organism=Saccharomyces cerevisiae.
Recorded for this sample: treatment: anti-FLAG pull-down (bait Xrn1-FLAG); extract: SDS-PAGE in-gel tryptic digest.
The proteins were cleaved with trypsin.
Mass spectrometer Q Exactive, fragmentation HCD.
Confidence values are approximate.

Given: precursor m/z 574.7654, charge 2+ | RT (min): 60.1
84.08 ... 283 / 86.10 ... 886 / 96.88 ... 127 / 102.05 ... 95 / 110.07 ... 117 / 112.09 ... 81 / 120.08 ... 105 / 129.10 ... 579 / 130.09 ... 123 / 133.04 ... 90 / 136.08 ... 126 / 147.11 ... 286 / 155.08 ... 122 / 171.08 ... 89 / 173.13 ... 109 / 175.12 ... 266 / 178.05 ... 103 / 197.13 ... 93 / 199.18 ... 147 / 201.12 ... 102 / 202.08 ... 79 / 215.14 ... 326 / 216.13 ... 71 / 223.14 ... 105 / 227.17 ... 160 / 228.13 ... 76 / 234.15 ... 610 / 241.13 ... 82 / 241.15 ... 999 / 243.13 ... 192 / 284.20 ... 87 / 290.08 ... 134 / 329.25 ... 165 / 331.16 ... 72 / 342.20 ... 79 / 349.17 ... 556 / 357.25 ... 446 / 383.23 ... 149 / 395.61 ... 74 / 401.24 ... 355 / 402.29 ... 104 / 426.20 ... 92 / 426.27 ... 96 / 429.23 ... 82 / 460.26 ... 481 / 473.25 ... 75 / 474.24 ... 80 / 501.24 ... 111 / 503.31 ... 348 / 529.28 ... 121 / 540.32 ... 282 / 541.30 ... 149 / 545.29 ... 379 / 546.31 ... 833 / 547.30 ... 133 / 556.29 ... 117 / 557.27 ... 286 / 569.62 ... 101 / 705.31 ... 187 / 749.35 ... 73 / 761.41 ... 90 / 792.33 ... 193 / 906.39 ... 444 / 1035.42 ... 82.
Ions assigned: y(1) +R (175.12); y(4) +PLC[Carbamidomethyl] (545.29); y(5) +C[Carbamidomethyl] (705.31); y(6) +S (792.33); y(7) +N (906.39); y(8) +E (1035.42); b(2) +LE (243.13); b(4)-H2O (426.20); a(2) (215.14); immonium L/I (86.10); immonium E (102.05); immonium R-NH3 (112.09); immonium C(cam) (133.04)
Match: LENSC[Carbamidomethyl]PLC[Carbamidomethyl]R, probability 0.99
Formula: C45H77N15O16S2
Calculated monoisotopic mass: 1147.5114 Da
Mass error: +4.2 ppm
Matched intensity: 24%
Order not shown by the fragments: P6-C8